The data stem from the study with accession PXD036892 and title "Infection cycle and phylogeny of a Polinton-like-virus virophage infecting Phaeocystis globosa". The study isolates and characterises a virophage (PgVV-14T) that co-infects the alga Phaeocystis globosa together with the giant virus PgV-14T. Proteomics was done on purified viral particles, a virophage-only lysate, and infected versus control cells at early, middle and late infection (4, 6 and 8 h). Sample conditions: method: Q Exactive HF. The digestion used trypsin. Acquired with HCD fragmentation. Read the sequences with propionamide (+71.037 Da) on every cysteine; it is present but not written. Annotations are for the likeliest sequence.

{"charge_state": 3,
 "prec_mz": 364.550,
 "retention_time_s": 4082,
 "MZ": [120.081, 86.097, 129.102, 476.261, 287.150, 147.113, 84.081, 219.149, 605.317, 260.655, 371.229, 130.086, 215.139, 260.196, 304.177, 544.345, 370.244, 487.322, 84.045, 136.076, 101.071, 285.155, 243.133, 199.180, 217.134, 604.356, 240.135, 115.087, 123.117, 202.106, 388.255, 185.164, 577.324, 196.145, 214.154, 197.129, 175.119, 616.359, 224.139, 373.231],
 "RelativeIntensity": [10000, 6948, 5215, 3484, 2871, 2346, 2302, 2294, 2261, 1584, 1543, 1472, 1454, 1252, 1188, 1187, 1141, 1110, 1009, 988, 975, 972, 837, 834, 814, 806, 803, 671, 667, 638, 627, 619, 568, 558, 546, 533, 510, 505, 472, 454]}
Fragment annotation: 147.113 [y1] | 260.196 [y2] | 388.255 [y3] | 487.322 [y4] | 544.345 [y5] | 304.177 [b2] | 605.317 [b5] | 129.102 [y1-H2O] | 130.086 [y1-NH3] | 370.244 [y3-H2O] | 371.229 [y3-NH3] | 287.150 [b2-NH3] | 373.231 [a3] | 577.324 [a5] | 285.155 [int GVQ] | 84.045 [imm(Q-NH3)] | 84.081 [imm(K-NH3)] | 86.097 [imm(L/I)] | 101.071 [imm(Q)] | 120.081 [imm(F)]
Match: FRPFGVQIK, very high, 99%
Formula: C53H82N14O11
Calculated monoisotopic mass: 1090.6287 Da
Bond coverage: 6 of 8
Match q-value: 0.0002
Source protein: Band 7 domain-containing protein (PANT1444_LOCUS13006, A0A7S0HPH7)
Residues: 184-192
Observed mass: 1090.628 Da
Order not shown by the fragments: F1-R2, P3-F4